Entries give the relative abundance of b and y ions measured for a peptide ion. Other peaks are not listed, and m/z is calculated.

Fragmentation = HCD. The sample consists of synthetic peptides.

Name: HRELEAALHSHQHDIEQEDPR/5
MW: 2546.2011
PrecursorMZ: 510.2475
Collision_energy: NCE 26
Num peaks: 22
175.119 5 y1
272.172 100 y2
333.172 2 b5++
368.690 1 b6++
387.199 1 y3
404.209 2 b7++
460.751 1 b8++
516.241 7 y4
529.281 2 b9++
554.601 48 b14+++
569.760 15 y9++
592.296 10 b15+++
628.298 1 y16+++
635.310 28 b16+++
641.326 7 b11++
644.300 11 y5
677.996 12 b17+++
705.355 4 b12++
721.010 2 b18+++
773.342 7 y6
831.398 2 b14++
920.495 2 b8

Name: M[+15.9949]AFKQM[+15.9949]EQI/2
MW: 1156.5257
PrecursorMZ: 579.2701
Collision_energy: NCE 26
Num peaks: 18
132.102 9 y1
219.080 39 b2
260.160 22 y2
366.148 30 b3
385.172 9 b6++
389.203 4 y3
449.694 44 b7++
494.243 5 b4
513.723 100 b8++
536.238 3 y4
622.302 11 b5
664.297 5 y5
769.337 27 b6
792.392 20 y6
898.380 58 b7
939.460 32 y7
1010.498 6 y8
1026.438 17 b8

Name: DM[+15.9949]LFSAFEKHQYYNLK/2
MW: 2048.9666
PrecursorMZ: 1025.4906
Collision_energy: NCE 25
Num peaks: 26
147.113 7 y1
260.197 8 y2
263.070 49 b2
374.240 33 y3
376.154 53 b3
523.222 28 b4
537.303 31 y4
610.254 8 b5
681.291 13 b6
700.366 24 y5
720.867 6 y11++
764.383 28 y12++
828.425 29 y6
837.917 42 y13++
838.874 9 b13++
894.459 40 y14++
895.896 45 b14++
952.438 100 b15++
957.402 19 b8
965.484 69 y7
967.977 93 y15++
1085.497 7 b9
1093.579 33 y8
1222.621 18 y9
1369.690 18 y10
1440.727 9 y11

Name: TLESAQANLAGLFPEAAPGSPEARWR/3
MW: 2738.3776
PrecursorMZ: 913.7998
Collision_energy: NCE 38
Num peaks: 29
175.119 48 y1
215.139 100 b2
294.672 5 y4++
344.182 16 b3
361.198 15 y2
431.214 6 b4
528.273 48 y9++
563.791 17 y10++
588.336 30 y4
599.310 39 y11++
663.831 8 y12++
712.357 72 y13++
785.892 36 y14++
814.432 14 y6
842.434 7 y15++
870.944 39 y16++
901.464 7 y7
906.463 51 y17++
963.005 20 y18++
1020.026 44 y19++
1055.538 67 y9
1055.545 67 y20++
1056.532 41 b11
1119.574 16 y21++
1126.575 12 y10
1155.093 12 y22++
1198.609 36 y23++
1263.130 16 y24++
1423.708 28 y13

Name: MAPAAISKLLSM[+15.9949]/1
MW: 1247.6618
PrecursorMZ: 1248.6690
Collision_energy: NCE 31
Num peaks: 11
166.053 76 y1
442.212 51 b5
555.296 62 b6
607.348 14 y5
642.328 19 b7
694.380 40 y6
770.423 20 b8
883.507 100 b9
996.591 71 b10
1046.591 27 y10
1083.623 32 b11

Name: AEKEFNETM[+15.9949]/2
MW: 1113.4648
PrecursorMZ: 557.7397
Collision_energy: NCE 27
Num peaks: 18
166.053 100 y1
201.087 14 b2
267.101 45 y2
329.182 4 b3
396.144 4 y3
424.693 3 b7++
457.700 3 y7++
458.225 12 b4
475.217 3 b8++
510.186 9 y4
522.221 2 y8++
605.293 19 b5
719.336 11 b6
786.297 4 y6
848.378 22 b7
914.392 33 y7
949.426 29 b8
1043.435 2 y8

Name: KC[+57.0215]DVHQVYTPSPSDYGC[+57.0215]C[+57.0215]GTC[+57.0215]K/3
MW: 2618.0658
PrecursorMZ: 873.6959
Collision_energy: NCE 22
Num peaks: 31
384.677 10 b6++
404.160 5 b3
434.211 30 b7++
465.213 4 y4
515.742 28 b8++
566.266 80 b9++
614.793 8 b10++
625.243 4 y5
640.287 7 b5
652.739 67 y11++
658.309 34 b11++
744.781 100 y13++
750.351 5 b13++
768.346 7 b6
795.305 27 y14++
807.865 12 b14++
842.295 9 y7
867.414 18 b7
876.837 10 y15++
889.396 9 b15++
1005.359 11 y8
1030.477 12 b8
1120.386 6 y9
1131.525 38 b9
1207.418 5 y10
1245.993 7 y21++
1304.470 30 y11
1315.610 13 b11
1391.502 12 y12
1488.555 31 y13
1589.603 6 y14

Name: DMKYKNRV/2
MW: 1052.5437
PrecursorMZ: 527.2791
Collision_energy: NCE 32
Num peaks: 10
247.075 4 b2
375.170 3 b3
388.230 10 y3
404.245 40 y6++
468.740 5 b7++
469.766 48 y7++
516.325 35 y4
538.233 10 b4
679.389 100 y5
807.484 29 y6

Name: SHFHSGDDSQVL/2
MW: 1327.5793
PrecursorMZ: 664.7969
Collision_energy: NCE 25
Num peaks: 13
132.102 4 y1
225.098 5 b2
231.170 15 y2
359.229 2 y3
442.170 5 b8++
485.686 7 b9++
549.715 100 b10++
599.250 72 b11++
883.333 6 b8
970.365 9 b9
1098.424 35 b10
1104.496 4 y10
1197.492 2 b11

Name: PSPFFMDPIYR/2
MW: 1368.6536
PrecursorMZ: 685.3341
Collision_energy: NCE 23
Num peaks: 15
175.119 3 y1
185.092 10 b2
429.213 3 b4
548.319 13 y4
576.282 3 b5
593.292 100 y9++
636.808 9 y10++
663.346 8 y5
707.322 2 b6
794.387 7 y6
822.349 5 b7
941.455 10 y7
1088.523 2 y8
1185.576 13 y9
1272.608 2 y10